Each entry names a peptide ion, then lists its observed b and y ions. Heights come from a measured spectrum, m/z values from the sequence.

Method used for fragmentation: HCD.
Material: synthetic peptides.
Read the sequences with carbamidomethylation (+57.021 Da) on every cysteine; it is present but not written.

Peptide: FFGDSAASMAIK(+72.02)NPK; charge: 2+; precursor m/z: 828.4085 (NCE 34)
	m/z:147.113 | h:23 | assignment:y1
	m/z:244.166 | h:73 | assignment:y2
	m/z:295.144 | h:61 | assignment:b2
	m/z:352.166 | h:21 | assignment:b3
	m/z:358.208 | h:95 | assignment:y3
	m/z:467.193 | h:18 | assignment:b4
	m/z:516.281 | h:6 | assignment:y9^2
	m/z:554.225 | h:4 | assignment:b5
	m/z:558.325 | h:80 | assignment:y4
	m/z:625.262 | h:5 | assignment:b6
	m/z:671.409 | h:42 | assignment:y5
	m/z:742.446 | h:55 | assignment:y6
	m/z:783.331 | h:4 | assignment:b8
	m/z:873.486 | h:45 | assignment:y7
	m/z:960.518 | h:100 | assignment:y8
	m/z:1031.555 | h:88 | assignment:y9
	m/z:1102.593 | h:44 | assignment:y10
	m/z:1189.625 | h:34 | assignment:y11
	m/z:1304.651 | h:14 | assignment:y12
	m/z:1361.673 | h:58 | assignment:y13
	m/z:1508.741 | h:3 | assignment:y14

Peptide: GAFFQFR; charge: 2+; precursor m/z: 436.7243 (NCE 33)
	m/z:175.119 | h:40 | assignment:y1
	m/z:276.134 | h:23 | assignment:b3
	m/z:322.187 | h:5 | assignment:y2
	m/z:423.203 | h:5 | assignment:b4
	m/z:450.246 | h:26 | assignment:y3
	m/z:597.314 | h:100 | assignment:y4

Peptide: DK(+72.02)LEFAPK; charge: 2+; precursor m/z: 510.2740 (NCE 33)
	m/z:147.113 | h:43 | assignment:y1
	m/z:244.166 | h:100 | assignment:y2
	m/z:315.203 | h:18 | assignment:y3
	m/z:316.150 | h:42 | assignment:b2
	m/z:429.234 | h:9 | assignment:b3
	m/z:452.761 | h:3 | assignment:y7^2
	m/z:462.271 | h:15 | assignment:y4
	m/z:558.277 | h:3 | assignment:b4
	m/z:591.314 | h:35 | assignment:y5
	m/z:704.398 | h:64 | assignment:y6
	m/z:705.345 | h:3 | assignment:b5

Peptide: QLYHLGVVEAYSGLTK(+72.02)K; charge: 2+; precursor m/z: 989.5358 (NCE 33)
	m/z:147.113 | h:17 | assignment:y1
	m/z:242.150 | h:37 | assignment:b2
	m/z:347.229 | h:100 | assignment:y2
	m/z:405.213 | h:29 | assignment:b3
	m/z:448.277 | h:73 | assignment:y3
	m/z:520.282 | h:5 | assignment:b9^2
	m/z:542.272 | h:33 | assignment:b4
	m/z:555.801 | h:4 | assignment:b10^2
	m/z:561.361 | h:12 | assignment:y4
	m/z:618.382 | h:37 | assignment:y5
	m/z:655.356 | h:21 | assignment:b5
	m/z:705.414 | h:49 | assignment:y6
	m/z:712.378 | h:15 | assignment:b6
	m/z:787.433 | h:18 | assignment:y14^2
	m/z:811.446 | h:20 | assignment:b7
	m/z:868.477 | h:32 | assignment:y7
	m/z:868.965 | h:5 | assignment:y15^2
	m/z:910.515 | h:13 | assignment:b8
	m/z:939.515 | h:33 | assignment:y8
	m/z:1039.557 | h:13 | assignment:b9
	m/z:1068.557 | h:33 | assignment:y9
	m/z:1110.594 | h:12 | assignment:b10
	m/z:1167.626 | h:39 | assignment:y10
	m/z:1266.694 | h:11 | assignment:y11
	m/z:1273.658 | h:7 | assignment:b11
	m/z:1323.715 | h:92 | assignment:y12
	m/z:1417.711 | h:5 | assignment:b13
	m/z:1436.800 | h:41 | assignment:y13
	m/z:1530.795 | h:4 | assignment:b14
	m/z:1573.858 | h:17 | assignment:y14
	m/z:1631.843 | h:5 | assignment:b15
	m/z:1736.922 | h:6 | assignment:y15

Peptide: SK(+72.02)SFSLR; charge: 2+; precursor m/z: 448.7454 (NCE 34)
	m/z:175.119 | h:14 | assignment:y1
	m/z:288.155 | h:11 | assignment:b2
	m/z:288.203 | h:3 | assignment:y2
	m/z:375.187 | h:4 | assignment:b3
	m/z:375.235 | h:8 | assignment:y3
	m/z:405.229 | h:2 | assignment:y6^2
	m/z:522.303 | h:16 | assignment:y4
	m/z:609.336 | h:100 | assignment:y5
	m/z:809.452 | h:4 | assignment:y6

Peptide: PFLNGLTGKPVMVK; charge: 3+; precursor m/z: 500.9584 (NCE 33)
	m/z:147.113 | h:64 | assignment:y1
	m/z:245.128 | h:90 | assignment:b2
	m/z:246.181 | h:24 | assignment:y2
	m/z:287.175 | h:19 | assignment:y5^2
	m/z:358.213 | h:23 | assignment:b3
	m/z:377.222 | h:22 | assignment:y3
	m/z:430.257 | h:16 | assignment:y8^2
	m/z:472.255 | h:7 | assignment:b4
	m/z:476.290 | h:9 | assignment:y4
	m/z:486.799 | h:5 | assignment:y9^2
	m/z:513.293 | h:7 | assignment:b10^2
	m/z:515.310 | h:16 | assignment:y10^2
	m/z:573.343 | h:100 | assignment:y5
	m/z:701.438 | h:10 | assignment:y6
	m/z:743.409 | h:2 | assignment:b7
	m/z:758.459 | h:57 | assignment:y7
	m/z:859.507 | h:48 | assignment:y8
	m/z:972.591 | h:9 | assignment:y9
	m/z:1029.613 | h:11 | assignment:y10

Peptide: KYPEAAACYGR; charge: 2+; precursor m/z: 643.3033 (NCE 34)
	m/z:175.119 | h:4 | assignment:y1
	m/z:232.140 | h:1 | assignment:y2
	m/z:292.166 | h:8 | assignment:b2
	m/z:313.639 | h:1 | assignment:y5^2
	m/z:395.204 | h:2 | assignment:y3
	m/z:497.724 | h:23 | assignment:y9^2
	m/z:555.234 | h:5 | assignment:y4
	m/z:579.256 | h:3 | assignment:y10^2
	m/z:626.271 | h:11 | assignment:y5
	m/z:697.309 | h:12 | assignment:y6
	m/z:768.346 | h:34 | assignment:y7
	m/z:897.388 | h:19 | assignment:y8
	m/z:994.441 | h:100 | assignment:y9
	m/z:1157.504 | h:12 | assignment:y10

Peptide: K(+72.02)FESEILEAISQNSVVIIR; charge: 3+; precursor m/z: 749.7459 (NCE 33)
	m/z:175.119 | h:26 | assignment:y1
	m/z:288.203 | h:15 | assignment:y2
	m/z:348.192 | h:12 | assignment:b2
	m/z:401.287 | h:21 | assignment:y3
	m/z:403.700 | h:1 | assignment:b6^2
	m/z:460.242 | h:13 | assignment:b7^2
	m/z:477.234 | h:16 | assignment:b3
	m/z:500.355 | h:25 | assignment:y4
	m/z:508.298 | h:1 | assignment:y9^2
	m/z:524.763 | h:12 | assignment:b8^2
	m/z:560.282 | h:2 | assignment:b9^2
	m/z:564.266 | h:3 | assignment:b4
	m/z:599.424 | h:15 | assignment:y5
	m/z:660.340 | h:1 | assignment:b11^2
	m/z:686.456 | h:26 | assignment:y6
	m/z:693.309 | h:18 | assignment:b5
	m/z:800.499 | h:51 | assignment:y7
	m/z:806.393 | h:45 | assignment:b6
	m/z:874.441 | h:1 | assignment:b15^2
	m/z:919.477 | h:18 | assignment:b7
	m/z:928.557 | h:35 | assignment:y8
	m/z:1015.589 | h:100 | assignment:y9
	m/z:1048.520 | h:10 | assignment:b8
	m/z:1119.557 | h:15 | assignment:b9
	m/z:1128.674 | h:20 | assignment:y10
	m/z:1199.711 | h:11 | assignment:y11
	m/z:1232.641 | h:3 | assignment:b10
	m/z:1328.753 | h:5 | assignment:y12
	m/z:1441.837 | h:2 | assignment:y13

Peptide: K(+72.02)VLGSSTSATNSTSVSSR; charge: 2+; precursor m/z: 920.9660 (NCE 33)
	m/z:175.119 | h:19 | assignment:y1
	m/z:262.151 | h:5 | assignment:y2
	m/z:300.192 | h:86 | assignment:b2
	m/z:349.183 | h:36 | assignment:y3
	m/z:413.276 | h:30 | assignment:b3
	m/z:448.251 | h:10 | assignment:y4
	m/z:470.297 | h:6 | assignment:b4
	m/z:535.283 | h:13 | assignment:y5
	m/z:557.329 | h:6 | assignment:b5
	m/z:636.331 | h:5 | assignment:y6
	m/z:723.363 | h:19 | assignment:y7
	m/z:837.406 | h:28 | assignment:y8
	m/z:903.478 | h:13 | assignment:b9
	m/z:938.454 | h:41 | assignment:y9
	m/z:1009.491 | h:30 | assignment:y10
	m/z:1096.523 | h:52 | assignment:y11
	m/z:1197.571 | h:35 | assignment:y12
	m/z:1284.603 | h:46 | assignment:y13
	m/z:1371.635 | h:32 | assignment:y14
	m/z:1428.656 | h:100 | assignment:y15
	m/z:1541.740 | h:92 | assignment:y16
	m/z:1640.809 | h:8 | assignment:y17

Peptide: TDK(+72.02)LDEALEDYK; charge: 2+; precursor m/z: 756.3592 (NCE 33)
	m/z:147.113 | h:12 | assignment:y1
	m/z:217.082 | h:11 | assignment:b2
	m/z:310.176 | h:51 | assignment:y2
	m/z:417.198 | h:86 | assignment:b3
	m/z:425.203 | h:31 | assignment:y3
	m/z:530.282 | h:5 | assignment:b4
	m/z:544.261 | h:2 | assignment:b9^2
	m/z:554.246 | h:27 | assignment:y4
	m/z:645.309 | h:3 | assignment:b5
	m/z:648.322 | h:4 | assignment:y10^2
	m/z:667.330 | h:23 | assignment:y5
	m/z:738.367 | h:27 | assignment:y6
	m/z:774.352 | h:2 | assignment:b6
	m/z:845.389 | h:2 | assignment:b7
	m/z:867.409 | h:29 | assignment:y7
	m/z:958.473 | h:1 | assignment:b8
	m/z:982.436 | h:100 | assignment:y8
	m/z:1095.520 | h:69 | assignment:y9
	m/z:1295.637 | h:16 | assignment:y10
	m/z:1410.663 | h:3 | assignment:y11

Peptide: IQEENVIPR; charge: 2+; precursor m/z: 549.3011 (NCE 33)
	m/z:175.119 | h:8 | assignment:y1
	m/z:242.150 | h:20 | assignment:b2
	m/z:272.172 | h:37 | assignment:y2
	m/z:371.193 | h:5 | assignment:b3
	m/z:385.256 | h:17 | assignment:y3
	m/z:484.324 | h:7 | assignment:y4
	m/z:492.759 | h:1 | assignment:y8^2
	m/z:500.235 | h:1 | assignment:b4
	m/z:598.367 | h:19 | assignment:y5
	m/z:614.278 | h:1 | assignment:b5
	m/z:713.346 | h:1 | assignment:b6
	m/z:727.410 | h:25 | assignment:y6
	m/z:856.452 | h:100 | assignment:y7
	m/z:984.511 | h:14 | assignment:y8

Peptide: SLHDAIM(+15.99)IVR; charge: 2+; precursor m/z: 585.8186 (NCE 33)
	m/z:175.119 | h:65 | assignment:y1
	m/z:201.123 | h:9 | assignment:b2
	m/z:274.187 | h:7 | assignment:y2
	m/z:338.182 | h:24 | assignment:b3
	m/z:453.209 | h:12 | assignment:b4
	m/z:485.761 | h:100 | assignment:y8^2
	m/z:534.307 | h:7 | assignment:y4
	m/z:542.303 | h:7 | assignment:y9^2
	m/z:647.391 | h:9 | assignment:y5
	m/z:718.428 | h:35 | assignment:y6
	m/z:833.455 | h:42 | assignment:y7
	m/z:970.514 | h:16 | assignment:y8

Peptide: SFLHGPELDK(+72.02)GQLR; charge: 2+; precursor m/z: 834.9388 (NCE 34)
	m/z:175.119 | h:7 | assignment:y1
	m/z:235.108 | h:14 | assignment:b2
	m/z:288.203 | h:2 | assignment:y2
	m/z:348.192 | h:2 | assignment:b3
	m/z:416.262 | h:1 | assignment:y3
	m/z:473.283 | h:5 | assignment:y4
	m/z:485.251 | h:12 | assignment:b4
	m/z:542.272 | h:11 | assignment:b5
	m/z:564.306 | h:2 | assignment:y9^2
	m/z:592.817 | h:2 | assignment:y10^2
	m/z:661.347 | h:39 | assignment:y11^2
	m/z:673.399 | h:27 | assignment:y5
	m/z:717.889 | h:5 | assignment:y12^2
	m/z:768.367 | h:2 | assignment:b7
	m/z:788.426 | h:7 | assignment:y6
	m/z:791.423 | h:1 | assignment:y13^2
	m/z:881.452 | h:1 | assignment:b8
	m/z:901.510 | h:9 | assignment:y7
	m/z:996.479 | h:4 | assignment:b9
	m/z:1030.553 | h:3 | assignment:y8
	m/z:1127.605 | h:47 | assignment:y9
	m/z:1184.627 | h:100 | assignment:y10
	m/z:1196.595 | h:1 | assignment:b10
	m/z:1321.686 | h:18 | assignment:y11
	m/z:1381.675 | h:1 | assignment:b12
	m/z:1434.770 | h:2 | assignment:y12

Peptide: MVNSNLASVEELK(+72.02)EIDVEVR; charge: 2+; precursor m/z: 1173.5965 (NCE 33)
	m/z:175.119 | h:75 | assignment:y1
	m/z:231.116 | h:26 | assignment:b2
	m/z:274.187 | h:72 | assignment:y2
	m/z:345.159 | h:25 | assignment:b3
	m/z:403.230 | h:33 | assignment:y3
	m/z:502.298 | h:100 | assignment:y4
	m/z:617.325 | h:45 | assignment:y5
	m/z:659.318 | h:26 | assignment:b6
	m/z:730.409 | h:39 | assignment:y6
	m/z:859.452 | h:39 | assignment:y7
	m/z:1059.568 | h:44 | assignment:y8
	m/z:1172.652 | h:52 | assignment:y9
	m/z:1301.695 | h:42 | assignment:y10
	m/z:1430.737 | h:93 | assignment:y11
	m/z:1529.806 | h:32 | assignment:y12
	m/z:1616.838 | h:88 | assignment:y13
	m/z:1687.875 | h:80 | assignment:y14
	m/z:1800.959 | h:26 | assignment:y15